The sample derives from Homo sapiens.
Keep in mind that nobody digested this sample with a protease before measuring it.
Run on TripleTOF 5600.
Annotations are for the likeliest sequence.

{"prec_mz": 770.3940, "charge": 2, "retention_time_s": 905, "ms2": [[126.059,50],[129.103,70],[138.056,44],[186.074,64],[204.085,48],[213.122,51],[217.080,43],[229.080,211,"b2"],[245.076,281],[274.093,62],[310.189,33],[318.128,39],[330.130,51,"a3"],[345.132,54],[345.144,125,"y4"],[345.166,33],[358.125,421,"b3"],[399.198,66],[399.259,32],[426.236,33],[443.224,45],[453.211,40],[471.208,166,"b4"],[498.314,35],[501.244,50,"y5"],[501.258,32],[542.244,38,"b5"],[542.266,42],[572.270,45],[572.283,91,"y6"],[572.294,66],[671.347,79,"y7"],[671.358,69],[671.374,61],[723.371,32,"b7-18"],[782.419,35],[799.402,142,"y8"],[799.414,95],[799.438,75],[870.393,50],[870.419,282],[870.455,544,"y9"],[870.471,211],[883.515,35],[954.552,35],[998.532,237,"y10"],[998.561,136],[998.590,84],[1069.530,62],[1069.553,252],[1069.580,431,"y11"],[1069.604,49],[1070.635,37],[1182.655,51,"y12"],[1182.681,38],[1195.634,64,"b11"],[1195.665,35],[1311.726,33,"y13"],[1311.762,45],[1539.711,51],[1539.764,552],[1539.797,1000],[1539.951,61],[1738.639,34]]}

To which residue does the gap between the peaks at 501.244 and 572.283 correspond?
The interval measures 71.039 and matches alanine (A), residue mass 71.037.

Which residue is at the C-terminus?
D, that is, aspartate.

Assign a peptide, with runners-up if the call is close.
[Acetyl]-ADEIAKAQVARPGGD
Estimated confidence: 99%
Other contenders: none in contention